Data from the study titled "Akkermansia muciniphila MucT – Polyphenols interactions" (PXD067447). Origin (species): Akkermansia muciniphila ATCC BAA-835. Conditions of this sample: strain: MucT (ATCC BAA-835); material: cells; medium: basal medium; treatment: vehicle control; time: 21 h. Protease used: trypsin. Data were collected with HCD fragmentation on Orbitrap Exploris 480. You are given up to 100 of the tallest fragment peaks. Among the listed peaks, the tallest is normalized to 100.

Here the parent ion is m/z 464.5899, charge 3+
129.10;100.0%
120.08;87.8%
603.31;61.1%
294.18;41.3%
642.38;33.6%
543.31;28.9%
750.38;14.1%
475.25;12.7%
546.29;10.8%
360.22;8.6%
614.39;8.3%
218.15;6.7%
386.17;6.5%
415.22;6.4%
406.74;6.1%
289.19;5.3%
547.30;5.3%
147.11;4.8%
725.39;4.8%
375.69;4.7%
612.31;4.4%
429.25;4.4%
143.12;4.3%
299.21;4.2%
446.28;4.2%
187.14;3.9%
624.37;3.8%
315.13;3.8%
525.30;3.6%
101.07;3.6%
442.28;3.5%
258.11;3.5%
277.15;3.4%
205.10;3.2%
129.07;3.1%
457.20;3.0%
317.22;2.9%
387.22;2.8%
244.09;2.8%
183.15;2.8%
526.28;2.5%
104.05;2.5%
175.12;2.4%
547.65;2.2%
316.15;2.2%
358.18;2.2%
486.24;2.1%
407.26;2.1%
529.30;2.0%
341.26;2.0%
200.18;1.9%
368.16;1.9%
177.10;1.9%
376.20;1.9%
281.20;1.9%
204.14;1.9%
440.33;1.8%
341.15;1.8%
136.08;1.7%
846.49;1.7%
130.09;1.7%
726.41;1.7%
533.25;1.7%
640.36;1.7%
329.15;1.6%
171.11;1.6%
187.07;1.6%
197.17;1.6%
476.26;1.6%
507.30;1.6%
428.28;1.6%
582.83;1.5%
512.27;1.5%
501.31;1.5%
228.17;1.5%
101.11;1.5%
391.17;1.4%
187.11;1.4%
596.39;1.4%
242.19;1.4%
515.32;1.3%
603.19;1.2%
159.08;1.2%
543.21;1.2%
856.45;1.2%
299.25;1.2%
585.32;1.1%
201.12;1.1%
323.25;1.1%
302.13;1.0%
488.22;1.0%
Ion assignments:
y1 +K	147.11
y2 +A	218.15
y3 +A	289.19
y4 +A	360.22
y5 +D	475.25
y6 +A	546.29
y7 +G	603.31
y8 +F	750.38
y8^2+	375.69
b2 +KV	228.17
b5 +ISD	543.31
b6 +V	642.38
y1-H2O	129.10
y1-NH3	130.09
y2-NH3	201.12
b3-H2O	323.25
b5-H2O	525.30
b5-NH3	526.28
b6-H2O	624.37
a1	101.11
a2	200.18
a5	515.32
a6	614.39
internal GA-CO	101.07
internal GA	129.07
internal AD-CO	159.08
internal FG-CO	177.10
internal AD	187.07
internal FG	205.10
internal GAD	244.09
internal ADA	258.11
internal SDV	302.13
internal GADA	315.13
internal ISD	316.15
internal VISD	415.22
Imm-F	120.08
Top hit: KVISDVFGADAAAK 0.99
Elemental formula: C62H102N16O20; Precursor mass error: +1.6 ppm; Intensity explained: 72%; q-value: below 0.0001; From protein: Triosephosphate isomerase (tpiA, B2UP29); Taxon: Akkermansia muciniphila; Order not fixed by the main ion series: K1-V2, I3-D5